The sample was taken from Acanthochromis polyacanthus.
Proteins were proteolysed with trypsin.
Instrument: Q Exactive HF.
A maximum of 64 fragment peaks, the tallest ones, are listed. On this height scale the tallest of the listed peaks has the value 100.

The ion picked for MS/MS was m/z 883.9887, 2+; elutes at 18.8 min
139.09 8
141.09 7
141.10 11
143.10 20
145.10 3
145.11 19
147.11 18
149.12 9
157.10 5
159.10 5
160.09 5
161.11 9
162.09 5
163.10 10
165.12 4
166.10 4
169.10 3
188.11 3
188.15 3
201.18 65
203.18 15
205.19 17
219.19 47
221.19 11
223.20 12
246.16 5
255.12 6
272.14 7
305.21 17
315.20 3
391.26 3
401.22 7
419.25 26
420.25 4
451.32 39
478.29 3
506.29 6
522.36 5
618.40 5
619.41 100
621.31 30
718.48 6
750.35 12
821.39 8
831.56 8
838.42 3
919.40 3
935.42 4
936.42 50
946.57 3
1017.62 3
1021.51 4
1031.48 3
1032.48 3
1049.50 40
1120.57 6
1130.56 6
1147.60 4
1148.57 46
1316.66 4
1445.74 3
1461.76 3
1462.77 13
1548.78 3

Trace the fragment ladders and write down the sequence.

The precursor, m/z 883.9887 with charge state 2+, has neutral mass 1765.963 Da.

Reading the y ions from the C-terminus, with water plus a proton (19.018) as the start:
y1 451.32: +432.30 = K(+304.21)
y2 522.36: +71.04 = A
y3 619.41: +97.05 = P
y4 718.48: +99.07 = V
y5 831.56: +113.08 = L/I
y? 1017.62: +186.06 = a gap that fits W, or A + D, or E + G (order open)
From the final y ion to the whole peptide (MH+): 749.35 = a gap, not read here

b series read N-terminus first; origin at a proton (1.007):
b1 419.25: +418.24 = N with the terminal +304.21
b2 506.29: +87.04 = S
b3 621.31: +115.02 = D
b4 750.35: +129.04 = E
b5 821.39: +71.04 = A
b6 936.42: +115.03 = D
b7 1049.50: +113.08 = L/I
b8 1148.57: +99.07 = V
b10 1316.66: +168.09 = a gap that fits A + P (order open)
From the last b ion to the whole peptide (MH+ - H2O): 432.30 = K(+304.21)

(itraq8)-NSDEADLVPAK(itraq8), calculated mass 1765.967 Da, is the peptide that was matched. Caveat: nothing in these steps tells L from I.

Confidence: very high
Identified fragments: 169.10 is int. PA | 305.21 is cleaved tag | 391.26 is a1+ | 419.25 is b1+ | 451.32 is y1+ | 478.29 is a2+ | 506.29 is b2+ | 522.36 is y2+ | 619.41 is y3+ | 621.31 is b3+ | 718.48 is y4+ | 750.35 is b4+ | 821.39 is b5+ | 831.56 is y5+ | 919.40 is b6-NH3+ | 936.42 is b6+ | 1017.62 is y7+ | 1021.51 is a7+ | 1031.48 is b7-H2O+ | 1032.48 is b7-NH3+ | 1049.50 is b7+ | 1120.57 is a8+ | 1130.56 is b8-H2O+ | 1148.57 is b8+ | 1316.66 is b10+